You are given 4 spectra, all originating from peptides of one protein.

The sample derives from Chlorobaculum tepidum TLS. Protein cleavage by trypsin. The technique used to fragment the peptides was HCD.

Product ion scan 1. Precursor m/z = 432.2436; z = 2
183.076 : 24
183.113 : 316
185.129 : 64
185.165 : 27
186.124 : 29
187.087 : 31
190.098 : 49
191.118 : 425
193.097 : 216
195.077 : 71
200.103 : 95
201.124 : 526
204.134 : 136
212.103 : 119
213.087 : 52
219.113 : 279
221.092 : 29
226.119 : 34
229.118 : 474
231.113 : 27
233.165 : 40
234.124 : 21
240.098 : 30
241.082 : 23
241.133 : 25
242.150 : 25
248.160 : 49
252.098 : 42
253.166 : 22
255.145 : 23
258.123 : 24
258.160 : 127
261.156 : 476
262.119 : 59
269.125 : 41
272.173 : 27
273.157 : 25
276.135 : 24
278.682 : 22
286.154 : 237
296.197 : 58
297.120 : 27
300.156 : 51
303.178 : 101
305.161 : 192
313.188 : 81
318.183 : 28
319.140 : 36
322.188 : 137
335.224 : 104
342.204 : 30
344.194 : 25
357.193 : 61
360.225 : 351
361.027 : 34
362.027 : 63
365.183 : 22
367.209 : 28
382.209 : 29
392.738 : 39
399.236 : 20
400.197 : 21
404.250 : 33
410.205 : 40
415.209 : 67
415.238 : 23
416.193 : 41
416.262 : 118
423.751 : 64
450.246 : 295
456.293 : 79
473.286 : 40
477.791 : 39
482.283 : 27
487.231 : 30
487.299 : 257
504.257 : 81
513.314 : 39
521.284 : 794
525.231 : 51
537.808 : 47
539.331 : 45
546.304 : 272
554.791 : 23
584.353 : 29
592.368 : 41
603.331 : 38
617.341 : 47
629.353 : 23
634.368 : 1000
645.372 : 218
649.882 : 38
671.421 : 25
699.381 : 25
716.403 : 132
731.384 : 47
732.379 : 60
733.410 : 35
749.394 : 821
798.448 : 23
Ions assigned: y2 (204.134), y3 (261.156), y4 (360.225), y5 (546.304), y6 (645.372), y7 (716.403), b2 (219.113), b3 (318.183), b4 (504.257), b5 (603.331), y2-H2O (186.124), y7-NH3 (699.381), a2 (191.118), int AVW (357.193), int WVGG (400.197)
Top hit: FAVWVGGK [strong, 95%]
Looks chimeric with: LDLAQFR, 2+, precursor 431.74. Ions: b2 (229.118), y2 (322.188), b3 (342.204), y3 (450.246), y4 (521.284), y5 (634.368), y6 (749.394)

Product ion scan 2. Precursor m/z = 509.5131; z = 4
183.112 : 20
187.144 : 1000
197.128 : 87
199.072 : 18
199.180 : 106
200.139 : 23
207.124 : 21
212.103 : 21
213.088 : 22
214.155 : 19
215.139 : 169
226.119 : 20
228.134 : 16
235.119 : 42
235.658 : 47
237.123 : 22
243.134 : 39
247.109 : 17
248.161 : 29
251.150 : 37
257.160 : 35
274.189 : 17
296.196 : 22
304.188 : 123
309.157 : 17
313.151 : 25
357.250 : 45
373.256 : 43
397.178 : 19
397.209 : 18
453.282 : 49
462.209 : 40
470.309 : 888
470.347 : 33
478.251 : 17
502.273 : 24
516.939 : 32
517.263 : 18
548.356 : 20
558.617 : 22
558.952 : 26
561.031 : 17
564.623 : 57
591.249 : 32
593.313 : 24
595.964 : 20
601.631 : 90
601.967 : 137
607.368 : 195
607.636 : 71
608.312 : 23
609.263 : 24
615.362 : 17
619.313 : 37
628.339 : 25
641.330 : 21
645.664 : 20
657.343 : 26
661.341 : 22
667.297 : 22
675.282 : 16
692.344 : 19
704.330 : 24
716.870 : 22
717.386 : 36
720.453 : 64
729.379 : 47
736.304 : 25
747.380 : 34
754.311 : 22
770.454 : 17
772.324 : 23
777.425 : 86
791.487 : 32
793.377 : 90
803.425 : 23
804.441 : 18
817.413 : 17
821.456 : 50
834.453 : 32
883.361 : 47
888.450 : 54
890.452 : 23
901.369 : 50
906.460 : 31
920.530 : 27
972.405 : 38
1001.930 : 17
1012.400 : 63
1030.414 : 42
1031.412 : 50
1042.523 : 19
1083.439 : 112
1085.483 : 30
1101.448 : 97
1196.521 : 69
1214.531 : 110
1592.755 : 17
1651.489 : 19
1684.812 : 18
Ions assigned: y2 (274.189), y3 (373.256), y4 (470.309), y4^2 (235.658), y5 (607.368), y5^2 (304.188), y6 (720.453), y7 (791.487), y8 (920.530), y11^2 (657.343), y15^3 (564.623), y16^3 (607.636), b2 (215.139), y2-NH3 (257.160), y4-NH3 (453.282), y12-H2O^2 (716.870), b2-H2O (197.128), b7-H2O (704.330), a2 (187.144), int PH-CO (207.124), int PH (235.119), int IE (243.134), int LH (251.150), int PVV (296.196)
Top hit: TIESGPHTYEEALHPVVR [very strong, 99%]

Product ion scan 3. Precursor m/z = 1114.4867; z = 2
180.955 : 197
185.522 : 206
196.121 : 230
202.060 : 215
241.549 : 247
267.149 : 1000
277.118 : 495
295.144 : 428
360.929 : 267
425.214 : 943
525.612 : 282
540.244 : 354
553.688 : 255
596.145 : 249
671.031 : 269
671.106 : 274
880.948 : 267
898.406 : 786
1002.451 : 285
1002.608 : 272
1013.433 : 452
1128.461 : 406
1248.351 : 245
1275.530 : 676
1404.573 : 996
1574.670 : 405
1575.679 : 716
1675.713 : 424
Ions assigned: y3 (425.214), y4 (540.244), y7 (898.406), y8 (1013.433), y9 (1128.461), y10 (1275.530), y11 (1404.573), y13 (1574.670), y14 (1675.713), b2 (295.144), a2 (267.149), int FE (277.118), y13+i (1575.679)
Top hit: FFEETGLEFDDNMIDSYR [strong, 90%]

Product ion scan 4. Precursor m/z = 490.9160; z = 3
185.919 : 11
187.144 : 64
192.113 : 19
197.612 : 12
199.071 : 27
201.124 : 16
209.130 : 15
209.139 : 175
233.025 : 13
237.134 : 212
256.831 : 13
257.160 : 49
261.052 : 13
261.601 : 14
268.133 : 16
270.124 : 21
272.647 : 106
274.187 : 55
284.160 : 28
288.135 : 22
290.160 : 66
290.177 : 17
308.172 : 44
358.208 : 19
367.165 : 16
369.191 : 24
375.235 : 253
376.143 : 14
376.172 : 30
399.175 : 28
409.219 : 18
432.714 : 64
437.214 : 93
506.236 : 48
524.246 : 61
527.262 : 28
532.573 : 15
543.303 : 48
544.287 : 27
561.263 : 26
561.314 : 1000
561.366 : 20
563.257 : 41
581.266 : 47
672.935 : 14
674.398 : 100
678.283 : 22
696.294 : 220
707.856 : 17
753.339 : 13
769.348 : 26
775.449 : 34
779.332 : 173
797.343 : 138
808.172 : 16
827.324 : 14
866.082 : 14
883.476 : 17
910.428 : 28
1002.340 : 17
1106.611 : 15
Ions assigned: y2 (274.187), y3 (375.235), y4 (561.314), y5 (674.398), y6 (775.449), b2 (237.134), b3 (308.172), b4 (437.214), b5 (524.246), b6 (581.266), b7 (696.294), b8 (797.343), b8^2 (399.175), b9 (910.428), y2-NH3 (257.160), y3-NH3 (358.208), y4-H2O (543.303), y4-NH3 (544.287), y4-NH3^2 (272.647), b3-H2O (290.160), b5-H2O (506.236), b6-H2O (563.257), b7-H2O (678.283), b8-H2O (779.332), a2 (209.139), a4 (409.219), a8 (769.348), int TV (201.124), int WT-H2O (270.124), int WT (288.135)
Top hit: HVAESGDTIWTVR [very strong, 99%]

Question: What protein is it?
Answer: Sulfite reductase, dissimilatory-type, beta subunit (dsrB-1, Q8KE39).

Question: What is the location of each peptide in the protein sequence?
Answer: TIESGPHTYEEALHPVVR (10-27), HVAESGDTIWTVR (46-58), FAVWVGGK (260-267), FFEETGLEFDDNMIDSYR (328-345).

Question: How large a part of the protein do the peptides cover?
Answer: In residues: 57 of 359, or 16%.